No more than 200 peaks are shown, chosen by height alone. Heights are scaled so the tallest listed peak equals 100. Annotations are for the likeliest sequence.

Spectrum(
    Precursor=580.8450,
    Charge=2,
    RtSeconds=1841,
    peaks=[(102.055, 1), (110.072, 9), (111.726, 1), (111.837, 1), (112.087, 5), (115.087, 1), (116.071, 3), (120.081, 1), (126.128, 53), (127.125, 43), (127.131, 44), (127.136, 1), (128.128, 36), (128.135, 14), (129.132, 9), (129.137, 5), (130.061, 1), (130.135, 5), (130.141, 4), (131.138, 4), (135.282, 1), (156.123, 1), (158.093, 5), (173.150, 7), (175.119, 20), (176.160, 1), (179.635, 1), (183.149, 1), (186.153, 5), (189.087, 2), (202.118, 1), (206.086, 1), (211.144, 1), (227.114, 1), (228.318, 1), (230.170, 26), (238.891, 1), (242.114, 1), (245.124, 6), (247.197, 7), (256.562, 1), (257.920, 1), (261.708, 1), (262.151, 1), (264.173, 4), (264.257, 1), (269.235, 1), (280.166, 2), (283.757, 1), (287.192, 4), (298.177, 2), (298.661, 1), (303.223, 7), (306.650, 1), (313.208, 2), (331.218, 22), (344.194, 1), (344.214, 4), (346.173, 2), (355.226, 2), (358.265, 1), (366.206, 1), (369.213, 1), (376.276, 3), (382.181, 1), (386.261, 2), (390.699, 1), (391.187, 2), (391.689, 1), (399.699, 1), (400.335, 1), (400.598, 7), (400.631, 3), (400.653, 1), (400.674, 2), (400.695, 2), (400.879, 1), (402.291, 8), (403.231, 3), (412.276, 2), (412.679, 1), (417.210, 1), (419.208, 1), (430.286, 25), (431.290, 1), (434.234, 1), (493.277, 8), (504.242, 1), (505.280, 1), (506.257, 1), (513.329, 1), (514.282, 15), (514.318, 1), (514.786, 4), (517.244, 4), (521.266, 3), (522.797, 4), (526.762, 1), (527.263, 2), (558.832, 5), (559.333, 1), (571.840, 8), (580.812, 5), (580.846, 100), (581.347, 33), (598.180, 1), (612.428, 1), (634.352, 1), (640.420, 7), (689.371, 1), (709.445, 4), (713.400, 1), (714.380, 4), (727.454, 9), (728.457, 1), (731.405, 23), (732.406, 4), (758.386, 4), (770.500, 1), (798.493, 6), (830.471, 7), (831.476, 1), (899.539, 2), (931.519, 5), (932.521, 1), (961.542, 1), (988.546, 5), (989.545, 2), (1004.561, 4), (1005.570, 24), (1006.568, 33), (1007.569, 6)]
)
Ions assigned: 112.087 immonium R-NH3 | 126.128 reporter ion | 127.125 reporter ion | 127.131 reporter ion | 127.136 reporter ion | 128.128 reporter ion | 128.135 reporter ion | 129.132 reporter ion | 129.137 reporter ion | 130.135 reporter ion | 130.141 reporter ion | 131.138 reporter ion | 158.093 y1-NH3 | 175.119 y1 | 183.149 int(PL-CO) | 189.087 int(TS) | 211.144 int(PL) | 230.170 cleaved tag | 245.124 y2-NH3 | 262.151 y2 | 280.166 int(PLS-H2O) | 298.177 int(PLS) | 303.223 a1 | 331.218 b1 | 346.173 y3-NH3 | 366.206 y7++ | 369.213 int(PLSA) | 402.291 a2 | 412.276 b2-H2O | 417.210 y4-NH3 | 430.286 b2 | 431.290 b2 iso1 | 434.234 y4 | 504.242 y5-NH3 | 521.266 y5 | 571.840 parent-H2O++ | 580.846 parent++ | 581.347 parent++ iso1 | 612.428 a4 | 634.352 y6 | 640.420 b4 | 709.445 b5-H2O | 713.400 y7-H2O | 714.380 y7-NH3 | 727.454 b5 | 728.457 b5 iso1 | 731.405 y7 | 732.406 y7 iso1 | 770.500 a6 | 798.493 b6 | 830.471 y8 | 831.476 y8 iso1 | 899.539 b7
Top hit: [+229.1629]-TVPLSATSR (prob. 99%)
PTMs: a TMT 6/10/11-plex tag on the N-terminus; Precursor mass error: -0.8 ppm; Backbone bonds with an ion: 8 of 8; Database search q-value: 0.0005; Order not fixed by the main ion series: none

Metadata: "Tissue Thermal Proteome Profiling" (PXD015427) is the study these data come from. Source organism: Rattus norvegicus. The digesting enzyme was trypsin. Instrument: Q Exactive (fragmentation by HCD).